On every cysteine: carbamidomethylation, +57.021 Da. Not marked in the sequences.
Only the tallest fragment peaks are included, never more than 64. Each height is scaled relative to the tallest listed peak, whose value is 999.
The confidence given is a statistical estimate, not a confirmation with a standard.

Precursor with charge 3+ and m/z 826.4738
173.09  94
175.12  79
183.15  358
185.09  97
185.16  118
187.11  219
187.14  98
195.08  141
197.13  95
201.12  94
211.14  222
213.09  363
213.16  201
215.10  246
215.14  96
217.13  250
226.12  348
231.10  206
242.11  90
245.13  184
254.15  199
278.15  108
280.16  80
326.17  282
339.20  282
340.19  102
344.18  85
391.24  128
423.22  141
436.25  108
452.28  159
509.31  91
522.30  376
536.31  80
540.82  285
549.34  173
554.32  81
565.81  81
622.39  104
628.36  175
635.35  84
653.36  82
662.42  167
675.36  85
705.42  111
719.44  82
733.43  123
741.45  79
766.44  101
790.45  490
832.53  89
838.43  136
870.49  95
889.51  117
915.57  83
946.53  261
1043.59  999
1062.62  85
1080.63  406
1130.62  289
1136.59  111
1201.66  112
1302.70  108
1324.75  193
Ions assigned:
- 1043.59: y11
- 790.45: y8
- 522.30: y11²⁺
- 213.09: b2-H2O
- 183.15: internal LP-CO
- 226.12: internal PQ
- 1130.62: y12
- 339.20: internal LPQ
- 326.17: b3-H2O
- 946.53: y10
- 211.14: internal LP
- 231.10: b2
- 254.15: internal PGV
- 549.34: internal PLPQI
- 662.42: internal PLPQIL
- 452.28: internal LPQI
- 423.22: b4-H2O
- 391.24: y3
- 733.43: y7
- 889.51: y9
- 1201.66: y13
- 278.15: y2
- 1302.70: y14
- 436.25: y9-H2O²⁺
- 622.39: internal PQILGL
- 187.14: internal TL-CO
- 185.09: internal SP
- 215.14: internal TL
- 197.13: internal TL-H2O
- 173.09: internal TA
- 509.31: internal PQILG
- 242.11: internal SPG
- 1062.62: b10
- 344.18: b3
- 565.81: y12²⁺
- 554.32: b5
- 536.31: b5-H2O
Match: ETLPLPQILGLTASPGVGGATILMK
Estimated confidence: 0.99
Precursor error: +0.8 ppm | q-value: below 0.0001 | Precursor neutral mass: 2476.400 Da | Order taken from the database: E1-T2, P4-L5, P6-G10, G19-I22, M24-K25

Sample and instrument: Sample from Sparus aurata. Recorded for this sample: material: skin mucus; treatment: hypoxia. enzyme=trypsin. Spectra were acquired on Q Exactive.